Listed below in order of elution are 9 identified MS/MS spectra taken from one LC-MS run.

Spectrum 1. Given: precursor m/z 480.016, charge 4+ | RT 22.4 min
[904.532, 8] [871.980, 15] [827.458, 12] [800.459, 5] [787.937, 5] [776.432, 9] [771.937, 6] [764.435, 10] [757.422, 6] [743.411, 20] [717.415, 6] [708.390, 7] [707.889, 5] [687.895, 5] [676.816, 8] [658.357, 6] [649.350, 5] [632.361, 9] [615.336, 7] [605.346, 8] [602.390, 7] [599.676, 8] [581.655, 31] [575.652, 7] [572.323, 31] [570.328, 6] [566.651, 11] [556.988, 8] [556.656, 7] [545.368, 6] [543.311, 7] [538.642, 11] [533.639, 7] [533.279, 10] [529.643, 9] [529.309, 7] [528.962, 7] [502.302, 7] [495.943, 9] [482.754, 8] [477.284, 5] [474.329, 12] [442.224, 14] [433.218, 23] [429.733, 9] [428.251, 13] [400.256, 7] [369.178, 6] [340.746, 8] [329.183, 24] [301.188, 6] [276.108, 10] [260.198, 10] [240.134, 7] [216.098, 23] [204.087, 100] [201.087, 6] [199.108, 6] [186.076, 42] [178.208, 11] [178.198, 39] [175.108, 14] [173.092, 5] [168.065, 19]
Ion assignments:
175.108 y2 +VG
216.098 b3 +SGA
329.183 b4 +L
428.251 b5 +V
776.432 b8 +KGY
904.532 b9 +K
502.302 b10(2+) +V
687.895 b13(2+) +ENK
771.937 b15(2+) +PA
538.642 b16(3+) +A
871.980 b17(2+) +E
581.655 b17(3+)
615.336 b12-NH3(2+)
301.188 a4
400.256 a5
240.134 internal PAA
369.178 internal PAAE
477.284 internal KGYK
Leading candidate: SGALVKGYKVENKPAAEVG, confident, 99%
Elemental formula: C85H141N23O27 | Matched intensity: 26% | Stretches of unproven order: S1-A3, K6-Y8, E11-K13, P14-A15, V18-G19

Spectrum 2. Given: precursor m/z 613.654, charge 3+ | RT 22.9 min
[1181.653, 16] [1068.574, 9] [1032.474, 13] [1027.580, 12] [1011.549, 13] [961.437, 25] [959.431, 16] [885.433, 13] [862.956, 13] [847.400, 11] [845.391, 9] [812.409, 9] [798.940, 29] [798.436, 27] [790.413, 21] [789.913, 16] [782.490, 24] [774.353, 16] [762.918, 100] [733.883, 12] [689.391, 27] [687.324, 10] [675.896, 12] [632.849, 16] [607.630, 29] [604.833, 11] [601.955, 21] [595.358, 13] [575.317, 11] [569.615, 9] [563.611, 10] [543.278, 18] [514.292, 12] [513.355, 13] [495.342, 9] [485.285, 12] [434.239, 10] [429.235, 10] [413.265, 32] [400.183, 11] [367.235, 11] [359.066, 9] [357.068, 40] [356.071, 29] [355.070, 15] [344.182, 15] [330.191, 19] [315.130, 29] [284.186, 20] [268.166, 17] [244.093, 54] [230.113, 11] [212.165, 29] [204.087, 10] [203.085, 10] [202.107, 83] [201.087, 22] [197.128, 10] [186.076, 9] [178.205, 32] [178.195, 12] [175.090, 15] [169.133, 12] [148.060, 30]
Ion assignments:
148.060 y1 +E
543.278 y5
762.918 y14(2+)
798.436 y15(2+) +A
862.956 y16(2+) +E
244.093 b3 +GGE
315.130 b4 +A
789.913 b16(2+)
268.166 internal APV
367.235 internal PVAV
790.413 b16(2+) 13C
798.940 y15(2+) 13C
Leading candidate: GGEAPVAVKEKETPQGIE, fairly confident, 90%
Elemental formula: C79H131N21O29 | Matched intensity: 29% | Stretches of unproven order: P5-T13, P14-G16

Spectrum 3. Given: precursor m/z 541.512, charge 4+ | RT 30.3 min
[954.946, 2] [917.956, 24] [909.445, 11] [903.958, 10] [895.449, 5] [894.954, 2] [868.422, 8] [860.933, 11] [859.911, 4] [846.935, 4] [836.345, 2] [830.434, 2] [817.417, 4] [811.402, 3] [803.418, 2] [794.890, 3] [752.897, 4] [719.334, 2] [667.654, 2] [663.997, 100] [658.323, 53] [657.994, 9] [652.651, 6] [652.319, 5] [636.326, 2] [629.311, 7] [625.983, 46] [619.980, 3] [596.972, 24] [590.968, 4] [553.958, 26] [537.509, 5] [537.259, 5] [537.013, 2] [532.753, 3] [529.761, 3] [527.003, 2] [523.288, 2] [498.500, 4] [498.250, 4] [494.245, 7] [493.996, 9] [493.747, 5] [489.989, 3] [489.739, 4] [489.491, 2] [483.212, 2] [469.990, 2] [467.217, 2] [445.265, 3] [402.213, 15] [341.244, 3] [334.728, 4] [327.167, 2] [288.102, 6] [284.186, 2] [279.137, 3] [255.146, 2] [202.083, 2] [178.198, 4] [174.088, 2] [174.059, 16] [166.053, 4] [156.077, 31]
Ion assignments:
156.077 y1 +H
255.146 y2 +V
402.213 y3 +F
719.334 y6 +TSE
830.434 y14(2+)
553.958 y14(3+)
894.954 y15(2+) +E
596.972 y15(3+)
625.983 y16(3+) +S
663.997 y17(3+) +N
498.250 y17(4+)
174.059 b1 +[Acetyl]-M
288.102 b2 +N
954.946 b16(2+)
537.013 parent-H2O(4+)
537.259 parent-NH3(4+)
174.088 internal NS-CO
202.083 internal NS
498.500 y17(4+) 13C
537.509 parent-NH3(4+) 13C
Leading candidate: [Acetyl]-MNSEGLQKRSRDTSEFVH, fairly confident, 90%
Elemental formula: C89H143N29O32S | Matched intensity: 54% | Stretches of unproven order: G5-D12, T13-E15

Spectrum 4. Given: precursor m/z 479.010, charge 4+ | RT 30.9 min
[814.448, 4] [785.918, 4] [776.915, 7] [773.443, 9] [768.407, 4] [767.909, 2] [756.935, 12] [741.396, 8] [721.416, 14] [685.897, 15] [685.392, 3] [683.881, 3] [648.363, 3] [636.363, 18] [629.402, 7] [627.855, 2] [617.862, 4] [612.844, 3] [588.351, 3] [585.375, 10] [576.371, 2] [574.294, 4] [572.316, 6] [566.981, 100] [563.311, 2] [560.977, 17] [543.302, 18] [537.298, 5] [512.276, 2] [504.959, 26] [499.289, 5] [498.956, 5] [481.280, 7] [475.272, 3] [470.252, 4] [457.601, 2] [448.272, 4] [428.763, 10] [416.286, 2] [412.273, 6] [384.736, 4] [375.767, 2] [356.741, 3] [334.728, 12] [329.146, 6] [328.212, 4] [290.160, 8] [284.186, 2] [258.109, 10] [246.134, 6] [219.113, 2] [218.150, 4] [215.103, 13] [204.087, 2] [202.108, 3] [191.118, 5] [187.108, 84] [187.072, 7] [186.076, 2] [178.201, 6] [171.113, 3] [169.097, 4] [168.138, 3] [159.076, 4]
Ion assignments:
218.150 y2 +AK
572.316 y10(2+)
636.363 y11(2+) +K
685.897 y12(2+) +V
457.601 y12(3+)
721.416 y13(2+) +A
481.280 y13(3+)
756.935 y14(2+) +A
504.959 y14(3+)
814.448 y15(2+) +D
543.302 y15(3+)
566.981 y16(3+) +A
215.103 b2 +DV
563.311 y10-H2O(2+)
627.855 y11-NH3(2+)
187.108 a2
159.076 internal AD-CO
171.113 internal VA
187.072 internal AD
258.109 internal ADA
329.146 internal ADAA
Leading candidate: DVADAAVKNARDNLNKAK, fairly confident, 90%
Elemental formula: C79H137N27O28 | Matched intensity: 63% | Stretches of unproven order: D1-V2, N9-K16, A17-K18

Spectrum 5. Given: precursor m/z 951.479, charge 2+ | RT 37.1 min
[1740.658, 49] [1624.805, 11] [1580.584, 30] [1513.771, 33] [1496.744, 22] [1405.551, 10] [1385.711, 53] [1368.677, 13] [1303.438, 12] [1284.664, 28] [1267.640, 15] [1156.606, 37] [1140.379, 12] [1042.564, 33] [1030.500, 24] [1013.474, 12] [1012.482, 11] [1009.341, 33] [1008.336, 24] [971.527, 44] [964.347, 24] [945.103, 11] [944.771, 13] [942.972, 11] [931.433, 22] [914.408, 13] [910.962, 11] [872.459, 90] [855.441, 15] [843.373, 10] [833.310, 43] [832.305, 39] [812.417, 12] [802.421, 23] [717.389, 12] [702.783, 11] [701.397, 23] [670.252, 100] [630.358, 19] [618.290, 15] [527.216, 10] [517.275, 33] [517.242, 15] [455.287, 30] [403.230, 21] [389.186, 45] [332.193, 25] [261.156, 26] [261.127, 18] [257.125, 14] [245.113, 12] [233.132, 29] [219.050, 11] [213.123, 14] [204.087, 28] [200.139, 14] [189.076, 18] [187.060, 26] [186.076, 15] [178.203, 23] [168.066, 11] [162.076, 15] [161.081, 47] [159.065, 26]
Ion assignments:
261.156 y2 +KN
332.193 y3 +A
403.230 y4 +A
517.275 y5 +N
630.358 y6 +L
701.397 y7 +A
872.459 y9 +GN
971.527 y10 +V
1042.564 y11 +A
1156.606 y12 +N
1284.664 y13 +Q
1513.771 y15 +QT
261.127 b2 +M[Oxidation]L
389.186 b3 +Q
517.242 b4 +Q
618.290 b5 +T
931.433 b8 +QNA
1030.500 b9 +V
855.441 y9-NH3
1267.640 y13-NH3
1496.744 y15-NH3
812.417 y16-H2O(2+)
843.373 b7-NH3
914.408 b8-NH3
1012.482 b9-H2O
1013.474 b9-NH3
233.132 a2
942.972 parent-NH3(2+)
200.139 internal AK
257.125 internal QQ
Leading candidate: M[Oxidation]LQQTQNAVGNALNAAKN, confident, 99%
Elemental formula: C77H132N26O28S | Matched intensity: 47% | Stretches of unproven order: M1-L2, G10-N11, K17-N18

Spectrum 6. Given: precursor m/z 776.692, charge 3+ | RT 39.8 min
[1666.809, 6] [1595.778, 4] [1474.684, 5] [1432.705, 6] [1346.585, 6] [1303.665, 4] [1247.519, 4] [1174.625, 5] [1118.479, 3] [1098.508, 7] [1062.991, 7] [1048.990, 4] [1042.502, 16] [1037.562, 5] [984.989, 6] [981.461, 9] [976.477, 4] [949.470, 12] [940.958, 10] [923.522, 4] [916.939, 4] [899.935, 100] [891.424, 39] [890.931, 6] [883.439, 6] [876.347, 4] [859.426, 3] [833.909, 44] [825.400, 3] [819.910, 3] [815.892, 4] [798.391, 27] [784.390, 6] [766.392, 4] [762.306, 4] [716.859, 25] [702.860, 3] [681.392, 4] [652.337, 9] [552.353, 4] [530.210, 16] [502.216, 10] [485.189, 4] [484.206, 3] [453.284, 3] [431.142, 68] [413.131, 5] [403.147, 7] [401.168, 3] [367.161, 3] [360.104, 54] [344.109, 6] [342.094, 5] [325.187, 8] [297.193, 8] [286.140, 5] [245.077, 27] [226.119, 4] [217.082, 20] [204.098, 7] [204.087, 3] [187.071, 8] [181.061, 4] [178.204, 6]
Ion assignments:
204.098 y2 +AN
367.161 y3 +Y
762.306 y6 +HEE
876.347 y7 +N
1118.479 y9 +EI
1247.519 y10 +E
1346.585 y11 +V
1474.684 y12 +K
815.892 y14(2+) +GV
899.935 y16(2+) +PA
949.470 y17(2+) +V
984.989 y18(2+) +A
1042.502 y19(2+) +D
245.077 b2 +DE
360.104 b3 +D
431.142 b4 +A
530.210 b5 +V
916.939 b17(2+)
981.461 b18(2+) +E
1062.991 b19(2+) +Y
1098.508 b20(2+) +A
187.071 y2-NH3
890.931 y16-H2O(2+)
891.424 y16-NH3(2+)
940.958 y17-NH3(2+)
976.477 y18-NH3(2+)
342.094 b3-H2O
413.131 b4-H2O
217.082 a2
403.147 a4
502.216 a5
226.119 internal PAG
286.140 internal DAV
325.187 internal VPAG
453.284 internal PAGVK
552.353 internal PAGVKV
Leading candidate: DEDAVPAGVKVEEINHEEYAN, confident, 99%
Elemental formula: C99H150N26O39 | Matched intensity: 70% | Stretches of unproven order: D1-E2, P6-A7, G8-V9, E13-I14, H16-E17

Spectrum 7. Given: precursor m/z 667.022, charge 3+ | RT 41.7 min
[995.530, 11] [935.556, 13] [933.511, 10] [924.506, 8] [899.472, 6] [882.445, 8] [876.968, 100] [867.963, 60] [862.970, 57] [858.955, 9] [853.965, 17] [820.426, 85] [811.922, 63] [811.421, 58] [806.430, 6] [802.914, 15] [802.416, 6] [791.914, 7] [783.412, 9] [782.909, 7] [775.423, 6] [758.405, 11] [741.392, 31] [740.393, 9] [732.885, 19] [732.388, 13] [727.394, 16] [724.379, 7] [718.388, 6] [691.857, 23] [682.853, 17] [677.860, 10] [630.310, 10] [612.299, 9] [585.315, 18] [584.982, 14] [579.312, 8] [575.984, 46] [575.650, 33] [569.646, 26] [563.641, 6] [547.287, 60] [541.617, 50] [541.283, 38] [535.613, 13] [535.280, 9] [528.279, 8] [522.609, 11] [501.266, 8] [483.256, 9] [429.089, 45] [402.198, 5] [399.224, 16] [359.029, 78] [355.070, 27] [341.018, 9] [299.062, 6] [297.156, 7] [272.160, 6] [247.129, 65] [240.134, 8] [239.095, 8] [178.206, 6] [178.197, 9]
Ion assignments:
247.129 y2 +LD
402.198 b4
501.266 b5 +V
630.310 b6 +E
758.405 b7 +K
691.857 b12(2+)
741.392 b13(2+) +V
791.914 b14(2+) +T
820.426 b15(2+) +G
876.968 b16(2+) +L
933.511 b17(2+) +L
399.224 y4-H2O
297.156 b3-H2O
483.256 b5-H2O
612.299 b6-H2O
740.393 b7-H2O
682.853 b12-H2O(2+)
732.388 b13-H2O(2+)
732.885 b13-NH3(2+)
782.909 b14-H2O(2+)
811.421 b15-H2O(2+)
867.963 b16-H2O(2+)
924.506 b17-H2O(2+)
272.160 internal TGL
724.379 internal PIYNHV
783.412 b14-H2O(2+) 13C
811.922 b15-H2O(2+) 13C
Leading candidate: EGKSVEKPIYNHVTGLLD, confident, 99%
Elemental formula: C89H143N23O29 | Matched intensity: 48% | Stretches of unproven order: E1-S4, P8-H12

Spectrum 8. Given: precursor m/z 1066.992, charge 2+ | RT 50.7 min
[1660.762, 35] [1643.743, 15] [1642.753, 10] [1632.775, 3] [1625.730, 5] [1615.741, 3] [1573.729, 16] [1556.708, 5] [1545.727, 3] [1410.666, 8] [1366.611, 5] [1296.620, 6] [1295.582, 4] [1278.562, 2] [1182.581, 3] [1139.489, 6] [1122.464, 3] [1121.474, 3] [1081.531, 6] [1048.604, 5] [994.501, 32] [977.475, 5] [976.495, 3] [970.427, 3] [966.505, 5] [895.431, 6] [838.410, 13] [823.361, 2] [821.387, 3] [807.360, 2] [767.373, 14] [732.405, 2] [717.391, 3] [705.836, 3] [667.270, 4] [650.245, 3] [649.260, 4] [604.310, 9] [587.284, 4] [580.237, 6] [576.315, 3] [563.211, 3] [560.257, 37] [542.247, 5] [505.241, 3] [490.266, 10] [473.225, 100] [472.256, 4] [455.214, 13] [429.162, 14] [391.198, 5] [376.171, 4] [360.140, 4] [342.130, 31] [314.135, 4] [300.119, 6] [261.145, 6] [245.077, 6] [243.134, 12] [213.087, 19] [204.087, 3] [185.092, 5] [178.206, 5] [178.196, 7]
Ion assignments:
261.145 y2 +EL
376.171 y3 +D
473.225 y4 +P
560.257 y5 +S
1139.489 y10
1295.582 y12 +GV
1366.611 y13 +A
391.198 b3 +FDK
490.266 b4 +V
604.310 b5 +N
767.373 b6 +Y
838.410 b7 +A
895.431 b8 +G
994.501 b9 +V
1081.531 b10 +S
1182.581 b11 +T
1296.620 b12 +N
1410.666 b13 +N
705.836 b13(2+)
1573.729 b14 +Y
1660.762 b15 +S
243.134 y2-H2O
455.214 y4-H2O
542.247 y5-H2O
1121.474 y10-H2O
1122.464 y10-NH3
472.256 b4-H2O
587.284 b5-NH3
821.387 b7-NH3
976.495 b9-H2O
977.475 b9-NH3
1556.708 b14-NH3
1642.753 b15-H2O
576.315 a5
966.505 a9
1545.727 a14
1632.775 a15
185.092 internal SP
213.087 internal PD
245.077 internal DE
300.119 internal SPD
342.130 internal PDE
429.162 internal SPDE
1643.743 b15-H2O 13C
Leading candidate: FDKVNYAGVSTNNYSPDEL, confident, 99%
Elemental formula: C94H137N23O34 | Matched intensity: 87% | Stretches of unproven order: F1-K3, E18-L19

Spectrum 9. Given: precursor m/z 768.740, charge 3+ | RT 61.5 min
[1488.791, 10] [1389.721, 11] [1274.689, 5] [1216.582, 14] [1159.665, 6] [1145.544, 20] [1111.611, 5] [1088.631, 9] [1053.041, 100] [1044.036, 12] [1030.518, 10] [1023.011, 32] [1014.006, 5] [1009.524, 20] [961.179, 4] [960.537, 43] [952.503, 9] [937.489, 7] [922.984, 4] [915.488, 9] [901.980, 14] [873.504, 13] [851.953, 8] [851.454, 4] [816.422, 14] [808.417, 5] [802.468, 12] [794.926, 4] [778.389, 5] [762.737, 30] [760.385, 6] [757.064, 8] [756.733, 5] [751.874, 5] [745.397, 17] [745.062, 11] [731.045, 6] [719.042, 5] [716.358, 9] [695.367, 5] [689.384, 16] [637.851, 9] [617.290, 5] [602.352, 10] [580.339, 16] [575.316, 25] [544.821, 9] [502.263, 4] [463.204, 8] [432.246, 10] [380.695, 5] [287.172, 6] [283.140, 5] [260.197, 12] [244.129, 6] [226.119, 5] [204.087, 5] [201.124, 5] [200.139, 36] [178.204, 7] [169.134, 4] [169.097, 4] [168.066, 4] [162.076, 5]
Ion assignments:
260.197 y2 +KL
432.246 y4 +GD
602.352 y6 +GL
689.384 y7 +S
802.468 y8 +L
873.504 y9 +A
960.537 y10 +S
1088.631 y11 +K
544.821 y11(2+)
1159.665 y12 +A
580.339 y12(2+)
1274.689 y13 +D
637.851 y13(2+)
1389.721 y14 +D
695.367 y14(2+)
1488.791 y15 +V
851.454 y17(2+) +NV
901.980 y18(2+) +T
952.503 y19(2+) +T
1009.524 y20(2+) +N
1053.041 y21(2+) +S
745.062 y22(3+) +K
200.139 b2 +AK
287.172 b3 +S
502.263 b5 +NT
816.422 b8 +TNV
915.488 b9 +V
1030.518 b10 +D
1145.544 b11 +D
1216.582 b12 +A
716.358 b14(2+) +KS
751.874 b15(2+) +A
808.417 b16(2+) +L
1023.011 b21(2+)
1044.036 y21-H2O(2+)
1014.006 b21-H2O(2+)
762.737 parent-H2O(3+)
201.124 internal LS
244.129 internal DK
745.397 y22(3+) 13C
851.953 y17(2+) 13C
Leading candidate: AKSNTTNVVDDAKSALSGLGDKL, confident, 99%
Elemental formula: C96H166N28O37 | Matched intensity: 81% | Stretches of unproven order: N7-V8, G18-L19, G20-D21, K22-L23

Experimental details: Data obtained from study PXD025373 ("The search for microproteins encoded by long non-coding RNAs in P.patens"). The sample analysed here came from Physcomitrium patens. Endogenous peptide extraction as described previously; LC-MS/MS on a Q Exactive HF. Experimental condition: material: gametophore; extract: endogenous peptides. No protease was used to prepare these peptides. Which instrument and fragmentation? Q Exactive HF and HCD.